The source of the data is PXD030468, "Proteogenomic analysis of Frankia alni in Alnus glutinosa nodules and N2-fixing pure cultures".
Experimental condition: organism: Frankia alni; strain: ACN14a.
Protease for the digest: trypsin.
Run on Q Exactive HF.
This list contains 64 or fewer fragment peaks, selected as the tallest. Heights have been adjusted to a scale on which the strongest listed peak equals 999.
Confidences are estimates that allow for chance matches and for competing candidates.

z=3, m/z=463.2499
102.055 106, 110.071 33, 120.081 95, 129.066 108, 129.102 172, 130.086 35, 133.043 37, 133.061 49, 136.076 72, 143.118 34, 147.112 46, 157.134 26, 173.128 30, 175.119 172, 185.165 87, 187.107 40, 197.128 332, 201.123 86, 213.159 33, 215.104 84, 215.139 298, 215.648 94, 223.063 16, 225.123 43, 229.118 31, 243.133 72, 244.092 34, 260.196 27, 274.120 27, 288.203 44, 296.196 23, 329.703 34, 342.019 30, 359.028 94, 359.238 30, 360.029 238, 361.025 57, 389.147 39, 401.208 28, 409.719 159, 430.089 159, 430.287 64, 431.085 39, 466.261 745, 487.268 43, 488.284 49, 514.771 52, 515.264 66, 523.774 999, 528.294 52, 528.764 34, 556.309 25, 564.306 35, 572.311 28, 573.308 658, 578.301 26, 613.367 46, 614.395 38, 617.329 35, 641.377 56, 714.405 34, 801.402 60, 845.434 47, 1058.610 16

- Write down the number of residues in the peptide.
  11 residues long.

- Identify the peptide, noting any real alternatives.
  #1 EIVDLC(+57.02)LDRVR (confidence 99%)

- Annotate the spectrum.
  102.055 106 [a1], 110.071 33 [?], 120.081 95 [?], 129.066 108 [?], 129.102 172 [?], 130.086 35 [?], 133.043 37 [immonium C(cam)], 133.061 49 [?], 136.076 72 [?], 143.118 34 [?], 147.112 46 [?], 157.134 26 [?], 173.128 30 [?], 175.119 172 [y1], 185.165 87 [internal-IV-CO], 187.107 40 [internal-VD-CO], 197.128 332 [?], 201.123 86 [internal-DL-CO], 213.159 33 [internal-IV], 215.104 84 [internal-VD], 215.139 298 [a2], 215.648 94 [y3^2+], 223.063 16 [?], 225.123 43 [b2-H2O], 229.118 31 [internal-DL], 243.133 72 [b2], 244.092 34 [?], 260.196 27 [?], 274.120 27 [internal-LC(+57.02)], 288.203 44 [?], 296.196 23 [?], 329.703 34 [y5^2+], 342.019 30 [?], 359.028 94 [?], 359.238 30 [?], 360.029 238 [?], 361.025 57 [?], 389.147 39 [internal-DLC(+57.02)], 401.208 28 [y6-NH3^2+], 409.719 159 [y6^2+], 430.089 159 [?], 430.287 64 [y3], 431.085 39 [?], 466.261 745 [y7^2+], 487.268 43 [?], 488.284 49 [?], 514.771 52 [y8-H2O^2+], 515.264 66 [y8-NH3^2+], 523.774 999 [y8^2+], 528.294 52 [y4-NH3], 528.764 34 [?], 556.309 25 [?], 564.306 35 [y9-H2O^2+], 572.311 28 [?], 573.308 658 [y9^2+], 578.301 26 [?], 613.367 46 [?], 614.395 38 [?], 617.329 35 [?], 641.377 56 [y5-NH3], 714.405 34 [?], 801.402 60 [y6-NH3], 845.434 47 [?], 1058.610 16 [?]

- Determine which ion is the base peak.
  The ion y8^2+ accounts for m/z 523.774: the last 8 residues (DLCLDRVR), charge 2+.

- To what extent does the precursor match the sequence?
  The m/z calculates to 463.2503, so the error is -0.8 ppm.